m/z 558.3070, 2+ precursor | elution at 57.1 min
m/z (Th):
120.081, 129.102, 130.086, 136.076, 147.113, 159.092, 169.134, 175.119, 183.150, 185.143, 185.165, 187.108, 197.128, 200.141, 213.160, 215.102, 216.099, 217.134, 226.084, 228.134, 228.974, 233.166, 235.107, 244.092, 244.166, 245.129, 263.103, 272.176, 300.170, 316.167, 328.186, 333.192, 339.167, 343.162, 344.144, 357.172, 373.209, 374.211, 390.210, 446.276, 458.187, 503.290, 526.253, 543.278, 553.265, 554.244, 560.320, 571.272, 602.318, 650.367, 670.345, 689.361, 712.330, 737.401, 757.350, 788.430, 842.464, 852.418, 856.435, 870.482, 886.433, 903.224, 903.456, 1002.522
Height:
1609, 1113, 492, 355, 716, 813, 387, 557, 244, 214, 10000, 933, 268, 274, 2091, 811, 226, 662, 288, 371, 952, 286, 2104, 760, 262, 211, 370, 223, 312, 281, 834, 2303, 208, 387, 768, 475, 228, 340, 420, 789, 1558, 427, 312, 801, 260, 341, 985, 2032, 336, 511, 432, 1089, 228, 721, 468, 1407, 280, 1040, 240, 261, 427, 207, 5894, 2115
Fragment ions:
y1-H2O 129.102
y1-NH3 130.086
y1 147.113
W immonium 159.092
a2 185.165
int VD-CO 187.108
int NL-CO 200.141
b2 213.160
int VD 215.102
int EN-CO 216.099
int EN-H2O 226.084
int NL 228.134
int EN 244.092
int LW-CO 272.176
int LW 300.170
y2-NH3 316.167
b3 328.186
y2 333.192
int VEN 343.162
int DVE 344.144
y3 446.276
int DVEN 458.187
y4 560.320
b6 670.345
y5 689.361
y6 788.430
y7-NH3 886.433
y7 903.456
y8 1002.522
Shortlist:
1. IVDVENLWK (high)
Modifications: none; Chemical formula: C52H82N12O15; Explained intensity: 68%; Backbone bonds with an ion: 8 of 8; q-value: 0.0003
Probably co-isolated: DFDSFLSQR, charge 2, m/z 557.76; its peaks: y1 175.119, b2 263.103, y3 390.210, y4 503.290, y5 650.367, y7 852.418

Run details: Recorded for this sample: organism: Metallosphaera javensis; material: whole cells; treatment: none (host monoculture). Proteins were digested with trypsin. Note that the data were acquired on Orbitrap Exploris 480 with HCD fragmentation.